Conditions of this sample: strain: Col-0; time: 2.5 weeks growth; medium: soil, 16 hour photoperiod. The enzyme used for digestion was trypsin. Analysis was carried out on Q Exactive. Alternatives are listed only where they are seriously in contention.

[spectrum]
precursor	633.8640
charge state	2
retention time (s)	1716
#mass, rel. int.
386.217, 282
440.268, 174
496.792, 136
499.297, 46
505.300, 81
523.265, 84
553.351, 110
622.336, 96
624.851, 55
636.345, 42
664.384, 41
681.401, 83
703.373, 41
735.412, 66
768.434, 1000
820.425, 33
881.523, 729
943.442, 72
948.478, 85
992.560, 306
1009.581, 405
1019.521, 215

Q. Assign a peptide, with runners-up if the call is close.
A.
  SGIQISQLGHVK 0.99

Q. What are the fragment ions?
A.
| m/z | ion |
|---|---|
| 768.434 | y7 |
| 881.523 | y8 |
| 1009.581 | y9 |
| 992.560 | y9-NH3 |
| 440.268 | y4 |
| 496.792 | y9-NH3²⁺ |
| 553.351 | y5 |
| 681.401 | y6 |
| 505.300 | y9²⁺ |
| 624.851 | parent-H2O²⁺ |
| 499.297 | b5 |
| 664.384 | y6-NH3 |

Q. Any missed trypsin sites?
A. Missed cleavages: none.